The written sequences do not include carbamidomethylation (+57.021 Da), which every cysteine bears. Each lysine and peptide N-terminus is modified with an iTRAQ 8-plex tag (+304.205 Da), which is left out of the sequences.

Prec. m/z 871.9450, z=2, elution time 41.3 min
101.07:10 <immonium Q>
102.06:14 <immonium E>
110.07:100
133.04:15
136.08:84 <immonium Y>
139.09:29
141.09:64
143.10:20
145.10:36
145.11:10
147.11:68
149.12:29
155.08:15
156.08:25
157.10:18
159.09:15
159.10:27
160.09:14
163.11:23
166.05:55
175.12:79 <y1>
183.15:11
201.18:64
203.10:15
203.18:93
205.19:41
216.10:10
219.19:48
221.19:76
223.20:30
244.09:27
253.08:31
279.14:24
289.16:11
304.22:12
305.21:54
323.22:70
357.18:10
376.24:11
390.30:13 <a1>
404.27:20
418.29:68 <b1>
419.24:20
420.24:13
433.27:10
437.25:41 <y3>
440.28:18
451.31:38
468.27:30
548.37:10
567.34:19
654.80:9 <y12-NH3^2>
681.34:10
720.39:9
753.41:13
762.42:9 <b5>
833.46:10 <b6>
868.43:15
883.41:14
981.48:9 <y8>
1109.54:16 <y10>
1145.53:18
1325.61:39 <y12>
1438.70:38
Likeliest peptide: ISEGAAMQVDYVR (90%)
PTMs: only the fixed ones
Elemental formula: C68[13C]7H123N20[15N]O24S
Monoisotopic mass: 1741.8976 Da
Bond coverage: 6 of 12
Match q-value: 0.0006
Stretches of unproven order: S2-E3, G4-A5, M7-D10, Y11-V12

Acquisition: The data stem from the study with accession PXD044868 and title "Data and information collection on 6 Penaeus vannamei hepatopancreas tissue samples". Species sampled: Penaeus vannamei. Conditions of this sample: material: hepatopancreas; treatment: white spot syndrome virus infection; time: 12 h post infection. Proteins were subjected to digestion with trypsin. Instrument of acquisition: Q Exactive HF.